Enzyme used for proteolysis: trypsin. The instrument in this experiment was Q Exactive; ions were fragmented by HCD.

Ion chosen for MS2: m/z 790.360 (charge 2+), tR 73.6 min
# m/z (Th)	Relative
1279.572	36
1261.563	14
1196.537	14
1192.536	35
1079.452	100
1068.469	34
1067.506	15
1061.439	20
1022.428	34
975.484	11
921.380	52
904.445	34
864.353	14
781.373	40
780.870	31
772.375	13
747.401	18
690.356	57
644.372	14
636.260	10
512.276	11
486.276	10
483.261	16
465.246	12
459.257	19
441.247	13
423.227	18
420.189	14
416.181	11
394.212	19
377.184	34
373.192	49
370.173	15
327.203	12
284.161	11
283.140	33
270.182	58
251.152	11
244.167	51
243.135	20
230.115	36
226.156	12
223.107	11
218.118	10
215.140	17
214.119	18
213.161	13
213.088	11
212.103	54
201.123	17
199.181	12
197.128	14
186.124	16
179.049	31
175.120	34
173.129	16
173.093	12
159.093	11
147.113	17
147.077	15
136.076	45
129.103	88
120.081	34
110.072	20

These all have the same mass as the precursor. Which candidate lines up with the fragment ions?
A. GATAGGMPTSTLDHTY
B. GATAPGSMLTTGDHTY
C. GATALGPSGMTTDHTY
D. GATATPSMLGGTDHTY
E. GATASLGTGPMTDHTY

Best fit: E
A count of matched b and y ions gives 3 for A, 3 for B, 4 for C, 4 for D and 9 for E.

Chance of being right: 0.99
Annotation: {"420.19": "y3", "636.26": "y5", "864.35": "y7", "921.38": "y8", "1022.43": "y9", "1079.45": "y10", "1192.54": "y11", "1279.57": "y12", "230.12": "b3", "1061.44": "y10-H2O", "1261.56": "y12-H2O", "212.10": "b3-H2O", "283.14": "b4-H2O", "370.17": "b5-H2O", "483.26": "b6-H2O", "110.07": "imm. H", "136.08": "imm. Y"}